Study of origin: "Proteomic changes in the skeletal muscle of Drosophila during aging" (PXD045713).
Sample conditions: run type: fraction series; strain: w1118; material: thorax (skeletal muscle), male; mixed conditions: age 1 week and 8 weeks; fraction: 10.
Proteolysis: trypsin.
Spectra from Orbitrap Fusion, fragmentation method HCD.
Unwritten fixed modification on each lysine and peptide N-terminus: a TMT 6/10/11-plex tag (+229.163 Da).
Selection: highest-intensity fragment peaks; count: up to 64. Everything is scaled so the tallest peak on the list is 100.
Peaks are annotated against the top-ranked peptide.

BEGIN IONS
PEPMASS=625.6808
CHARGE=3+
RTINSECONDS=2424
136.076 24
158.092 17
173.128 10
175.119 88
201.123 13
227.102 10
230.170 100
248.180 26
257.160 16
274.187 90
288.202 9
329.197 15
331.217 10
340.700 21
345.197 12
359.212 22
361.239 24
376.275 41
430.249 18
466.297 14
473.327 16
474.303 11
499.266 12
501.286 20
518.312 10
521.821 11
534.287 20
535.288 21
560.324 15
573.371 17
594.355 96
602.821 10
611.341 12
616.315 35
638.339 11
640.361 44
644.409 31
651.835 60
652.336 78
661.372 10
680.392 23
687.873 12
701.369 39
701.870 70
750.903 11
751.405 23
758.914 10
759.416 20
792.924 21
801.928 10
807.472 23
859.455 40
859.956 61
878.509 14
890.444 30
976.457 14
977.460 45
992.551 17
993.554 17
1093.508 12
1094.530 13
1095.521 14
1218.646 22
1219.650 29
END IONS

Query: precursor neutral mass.
1874.021 Da, obtained as 3 × (m/z − 1.00728).

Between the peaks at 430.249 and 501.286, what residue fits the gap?
Gap 71.037: alanine (A), residue mass 71.037.

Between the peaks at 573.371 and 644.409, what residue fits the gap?
Spacing 71.038 -> alanine (A), residue mass 71.037.

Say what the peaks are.
y1 175.119 | y2 274.187 | y4 474.303 | y5 573.371 | y6 644.409 | y7 807.472 | y8 878.509 | y9 992.551 | y11 1218.646 | y12^2 687.873 | y14^2 758.914 | b1 359.212 | b2 430.249 | b3 501.286 | b4^2 329.197 | b7^2 499.266 | b9^2 616.315 | b10^2 651.835 | b11^2 701.369 | b12^2 750.903 | y1-NH3 158.092 | y2-NH3 257.160 | b4-NH3 640.361 | a1 331.217 | VT-CO internal 173.128 | VT internal 201.123 | PE internal 227.102 | Y immonium 136.076 | tag ion 230.170 | b10^2 iso1 652.336 | y9 iso1 993.554 | y11 iso1 1219.650

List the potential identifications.
EAARPENAYAVVTVR
Assignment confidence: confident
Alternative assignments: none in contention

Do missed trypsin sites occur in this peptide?
No missed cleavages.

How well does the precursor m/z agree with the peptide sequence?
Error -0.4 ppm vs. calculated m/z 625.6810.

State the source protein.
IP09724p (Dmel\CG15877, Q9W019), residues 136 to 150.